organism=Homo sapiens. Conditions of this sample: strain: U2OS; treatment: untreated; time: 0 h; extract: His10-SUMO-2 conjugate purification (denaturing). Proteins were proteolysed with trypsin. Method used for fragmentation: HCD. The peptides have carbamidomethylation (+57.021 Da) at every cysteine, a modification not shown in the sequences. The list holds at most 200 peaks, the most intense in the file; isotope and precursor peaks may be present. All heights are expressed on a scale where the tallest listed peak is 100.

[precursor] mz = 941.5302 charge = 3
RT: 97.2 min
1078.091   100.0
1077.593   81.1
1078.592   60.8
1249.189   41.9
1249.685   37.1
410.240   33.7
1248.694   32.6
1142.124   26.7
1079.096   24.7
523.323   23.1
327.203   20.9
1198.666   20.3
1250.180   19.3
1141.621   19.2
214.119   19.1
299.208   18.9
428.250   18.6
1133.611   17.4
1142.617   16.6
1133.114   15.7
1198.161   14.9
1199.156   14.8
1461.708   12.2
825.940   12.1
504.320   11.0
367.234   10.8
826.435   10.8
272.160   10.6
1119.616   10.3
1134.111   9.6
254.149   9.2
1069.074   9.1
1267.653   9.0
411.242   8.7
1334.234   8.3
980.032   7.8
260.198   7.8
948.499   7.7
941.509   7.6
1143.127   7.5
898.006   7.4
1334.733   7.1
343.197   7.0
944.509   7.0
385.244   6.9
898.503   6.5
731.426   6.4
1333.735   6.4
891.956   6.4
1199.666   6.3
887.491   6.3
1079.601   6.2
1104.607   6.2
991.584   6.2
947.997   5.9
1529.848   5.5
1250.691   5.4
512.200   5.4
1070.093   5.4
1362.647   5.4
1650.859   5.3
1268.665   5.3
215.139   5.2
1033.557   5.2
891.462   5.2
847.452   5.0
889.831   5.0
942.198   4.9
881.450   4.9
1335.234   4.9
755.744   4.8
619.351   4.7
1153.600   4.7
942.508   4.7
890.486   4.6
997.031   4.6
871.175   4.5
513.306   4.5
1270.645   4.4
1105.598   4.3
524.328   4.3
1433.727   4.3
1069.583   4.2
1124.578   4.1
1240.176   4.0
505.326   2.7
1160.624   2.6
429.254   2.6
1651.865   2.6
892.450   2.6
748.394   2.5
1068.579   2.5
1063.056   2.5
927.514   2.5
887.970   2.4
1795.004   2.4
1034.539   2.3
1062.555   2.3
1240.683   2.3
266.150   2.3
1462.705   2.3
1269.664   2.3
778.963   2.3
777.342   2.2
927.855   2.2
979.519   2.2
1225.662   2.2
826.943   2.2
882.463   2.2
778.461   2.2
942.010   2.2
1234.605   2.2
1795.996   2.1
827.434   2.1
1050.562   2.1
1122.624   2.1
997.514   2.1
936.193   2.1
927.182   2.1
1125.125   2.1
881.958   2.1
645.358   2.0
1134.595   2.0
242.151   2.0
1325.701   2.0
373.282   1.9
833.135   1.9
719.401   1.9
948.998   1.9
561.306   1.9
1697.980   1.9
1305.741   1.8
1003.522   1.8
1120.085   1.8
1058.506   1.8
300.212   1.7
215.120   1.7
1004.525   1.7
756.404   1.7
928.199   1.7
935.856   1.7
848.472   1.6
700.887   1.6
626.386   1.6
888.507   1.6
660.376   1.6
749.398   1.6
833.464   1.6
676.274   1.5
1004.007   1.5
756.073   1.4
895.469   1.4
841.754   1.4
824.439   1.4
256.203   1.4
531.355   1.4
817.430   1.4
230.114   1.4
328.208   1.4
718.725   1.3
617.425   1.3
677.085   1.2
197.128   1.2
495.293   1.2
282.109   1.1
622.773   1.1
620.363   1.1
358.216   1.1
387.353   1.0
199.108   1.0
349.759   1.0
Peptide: (+43.01)-IGITLQPVALHRNVYASVVEDMILK
Match probability: 99%
Bond coverage: 16 of 24
Protein match: YEATS domain-containing protein 2 (YEATS2, Q9ULM3)
Organism: Homo sapiens
Peak identities: 1078.091 is y19^2 M+1; 1077.593 is y19^2; 1078.592 is y19^2 M+2; 1249.189 is y22^2 M+1; 1249.685 is y22^2 M+2; 410.240 is b4-18; 1248.694 is y22^2; 1142.124 is y20^2 M+1; 1079.096 is y19^2 M+3; 523.323 is b5-18; 327.203 is b3; 1198.666 is y21^2 M+1; 1250.180 is y22^2 M+3; 1141.621 is y20^2; 214.119 is b2; 299.208 is a3; 428.250 is b4; 1133.611 is y20-17^2 M+1; 1142.617 is y20^2 M+2; 1133.114 is y20-17^2; 1198.161 is y21^2; 504.320 is y4; 272.160 is internal-GIT; 1134.111 is y20-17^2 M+2; 254.149 is internal-GIT-18; 1069.074 is y19-17^2; 1267.653 is y11; 411.242 is b4-18 M+1; 1334.234 is y24^2 M+1; 980.032 is b18-17^2; 260.198 is y2; 1143.127 is y20^2 M+3; 1334.733 is y24^2 M+2; 343.197 is internal-TLQ; 385.244 is internal-GITL; 1333.735 is y24^2; 1104.607 is y10; 1070.093 is y19-17^2 M+2; 1268.665 is y11 M+1; 215.139 is internal-IT; 1033.557 is y9; 847.452 is y7; 1335.234 is y24^2 M+3; 619.351 is y5; 524.328 is b5-18 M+1; 1069.583 is y19-17^2 M+1; 1240.176 is y22-17^2; 505.326 is y4 M+1; 429.254 is b4 M+1; 748.394 is y6; 1068.579 is y19-18^2; 1240.683 is y22-17^2 M+1; 1269.664 is y11 M+2; 778.963 is b14^2 M+1; 979.519 is y17^2; 1225.662 is b22^2; 778.461 is b14^2; 936.193 is p-17^3 M+1; 242.151 is internal-LQ; 373.282 is y3; 300.212 is a3 M+1; 215.120 is b2 M+1; 935.856 is p-17^3; 848.472 is b8-17; 749.398 is y6 M+1; 328.208 is b3 M+1; 197.128 is internal-PV; 358.216 is internal-MIL